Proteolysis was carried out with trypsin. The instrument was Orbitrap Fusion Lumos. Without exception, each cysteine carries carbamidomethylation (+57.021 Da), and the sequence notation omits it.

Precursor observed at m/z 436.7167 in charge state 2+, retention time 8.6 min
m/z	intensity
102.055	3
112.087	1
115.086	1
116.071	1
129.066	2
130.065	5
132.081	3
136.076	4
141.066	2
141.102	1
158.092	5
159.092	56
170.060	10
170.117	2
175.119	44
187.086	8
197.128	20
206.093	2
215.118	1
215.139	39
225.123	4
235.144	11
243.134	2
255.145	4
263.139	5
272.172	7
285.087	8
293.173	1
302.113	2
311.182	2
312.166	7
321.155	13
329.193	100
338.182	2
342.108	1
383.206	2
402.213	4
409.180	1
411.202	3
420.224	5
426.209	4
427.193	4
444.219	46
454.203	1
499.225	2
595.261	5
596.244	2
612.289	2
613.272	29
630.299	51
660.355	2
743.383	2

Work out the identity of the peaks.
175.119 [y1], 272.172 [y2], 329.193 [y3], 444.219 [y4], 630.299 [y5], 743.383 [y6], 243.134 [b2], 158.092 [y1-NH3], 255.145 [y2-NH3], 311.182 [y3-H2O], 312.166 [y3-NH3], 426.209 [y4-H2O], 427.193 [y4-NH3], 612.289 [y5-H2O], 613.272 [y5-NH3], 225.123 [b2-H2O], 411.202 [b3-H2O], 102.055 [a1], 215.139 [a2], 302.113 [internal WD], 112.087 [R-NH3 immonium], 159.092 [W immonium]

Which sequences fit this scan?
ELWDGPR, probability 0.99